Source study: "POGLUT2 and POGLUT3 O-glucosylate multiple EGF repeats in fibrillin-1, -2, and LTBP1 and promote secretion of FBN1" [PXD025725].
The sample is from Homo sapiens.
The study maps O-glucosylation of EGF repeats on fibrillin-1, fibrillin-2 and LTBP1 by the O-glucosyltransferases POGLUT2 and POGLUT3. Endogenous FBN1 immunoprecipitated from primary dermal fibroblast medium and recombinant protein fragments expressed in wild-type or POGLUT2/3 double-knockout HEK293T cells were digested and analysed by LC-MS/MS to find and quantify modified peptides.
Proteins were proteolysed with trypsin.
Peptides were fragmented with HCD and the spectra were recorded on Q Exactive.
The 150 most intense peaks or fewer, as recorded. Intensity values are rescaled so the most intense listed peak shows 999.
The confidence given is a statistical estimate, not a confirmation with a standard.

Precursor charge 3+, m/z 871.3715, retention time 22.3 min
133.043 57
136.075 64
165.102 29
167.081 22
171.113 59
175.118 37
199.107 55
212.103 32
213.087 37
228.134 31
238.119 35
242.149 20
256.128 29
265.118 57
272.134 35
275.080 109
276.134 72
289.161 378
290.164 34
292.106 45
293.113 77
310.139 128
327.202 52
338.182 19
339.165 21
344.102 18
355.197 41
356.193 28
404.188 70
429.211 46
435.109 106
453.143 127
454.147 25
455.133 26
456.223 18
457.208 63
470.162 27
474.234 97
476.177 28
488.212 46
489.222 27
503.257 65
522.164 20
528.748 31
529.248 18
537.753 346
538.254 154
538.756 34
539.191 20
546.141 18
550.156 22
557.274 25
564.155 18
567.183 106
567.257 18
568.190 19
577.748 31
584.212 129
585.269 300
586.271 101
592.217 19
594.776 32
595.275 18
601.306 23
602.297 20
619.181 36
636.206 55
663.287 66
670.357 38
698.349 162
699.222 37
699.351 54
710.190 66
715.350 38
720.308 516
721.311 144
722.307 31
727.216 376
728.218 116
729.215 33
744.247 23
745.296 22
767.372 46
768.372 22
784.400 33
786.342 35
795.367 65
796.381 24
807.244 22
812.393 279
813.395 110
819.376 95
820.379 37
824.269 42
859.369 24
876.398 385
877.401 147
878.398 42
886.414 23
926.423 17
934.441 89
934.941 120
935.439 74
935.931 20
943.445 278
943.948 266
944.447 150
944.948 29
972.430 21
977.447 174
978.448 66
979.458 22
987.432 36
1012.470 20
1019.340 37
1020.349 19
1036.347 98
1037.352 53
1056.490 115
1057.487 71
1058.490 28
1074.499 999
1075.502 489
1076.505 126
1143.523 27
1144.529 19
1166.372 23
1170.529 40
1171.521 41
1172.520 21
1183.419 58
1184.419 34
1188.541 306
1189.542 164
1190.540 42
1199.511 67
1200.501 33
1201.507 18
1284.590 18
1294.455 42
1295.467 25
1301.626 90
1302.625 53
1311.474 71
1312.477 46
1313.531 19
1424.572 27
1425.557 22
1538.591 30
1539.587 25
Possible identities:
  YEC[+57.0215]NC[+57.0215]PPDFQLNPTGVGC[+57.0215]VDNR (0.99)
Modifications: carbamidomethylation on C3, carbamidomethylation on C5 and carbamidomethylation on C18
Elemental formula: C108H162N32O38S3
Precursor error: +1.4 ppm
Explained intensity: 84%
Bond coverage: 19 of 21
From protein: Fibrillin-2 (FBN2, P35556)
Position in protein: 1554-1575
Neutral mass: 2611.093 Da
Residues whose order the peaks leave open: Y1-E2, P7-D8
Peak assignments: 175.118 [y1], 289.161 [y2], 404.188 [y3], 503.257 [y4], 663.287 [y5], 720.308 [y6], 819.376 [y7], 876.398 [y8], 977.447 [y9], 489.222 [y9^2], 1074.499 [y10], 537.753 [y10^2], 1188.541 [y11], 594.776 [y11^2], 1301.626 [y12], 715.350 [y13^2], 943.445 [y17^2], 293.113 [b2], 453.143 [b3], 567.183 [b4], 727.216 [b5], 824.269 [b6], 1036.347 [b8], 1183.419 [b9], 1311.474 [b10], 1424.572 [b11], 1538.591 [b12], 272.134 [y2-17], 859.369 [y8-17], 1056.490 [y10-18], 528.748 [y10-18^2], 1170.529 [y11-18], 1171.521 [y11-17], 1284.590 [y12-17], 886.414 [y16-17^2], 934.441 [y17-18^2], 934.941 [y17-17^2], 550.156 [b4-17], 710.190 [b5-17], 807.244 [b6-17], 1294.455 [b10-17], 265.118 [a2], 539.191 [a4], 699.222 [a5], 171.113 [PT-28 internal], 199.107 [PT internal], 212.103 [NP internal], 213.087 [PD internal], 228.134 [LN internal], 238.119 [PTG-18 internal], 242.149 [QL internal], 256.128 [PTG internal], 275.080 [C[+57.0215]N internal], 276.134 [FQ internal], 310.139 [PPD internal], 355.197 [PTGV internal], 356.193 [QLN internal], 435.109 [C[+57.0215]NC[+57.0215] internal], 457.208 [PPDF internal], 488.212 [PDFQ internal], 564.155 [EC[+57.0215]NC[+57.0215] internal], 585.269 [PPDFQ internal], 698.349 [PPDFQL internal], 133.043 [imm. C(cam)], 136.075 [imm. Y], 290.164 [y2 M+1], 454.147 [b3 M+1], 529.248 [y10-18^2 M+1], 538.254 [y10^2 M+1], 538.756 [y10^2 M+2], 568.190 [b4 M+1], 586.271 [PPDFQ internal M+1], 595.275 [y11^2 M+1], 699.351 [PPDFQL internal M+1], 721.311 [y6 M+1], 722.307 [y6 M+2], 728.218 [b5 M+1], 729.215 [b5 M+2], 820.379 [y7 M+1], 877.401 [y8 M+1], 878.398 [y8 M+2], 935.439 [y17-17^2 M+1], 943.948 [y17^2 M+1], 944.447 [y17^2 M+2], 944.948 [y17^2 M+3], 978.448 [y9 M+1], 979.458 [y9 M+2], 1037.352 [b8 M+1], 1057.487 [y10-18 M+1], 1058.490 [y10-18 M+2], 1075.502 [y10 M+1], 1076.505 [y10 M+2], 1172.520 [y11-17 M+1], 1184.419 [b9 M+1], 1189.542 [y11 M+1], 1190.540 [y11 M+2], 1295.467 [b10-17 M+1], 1302.625 [y12 M+1], 1312.477 [b10 M+1], 1539.587 [b12 M+1]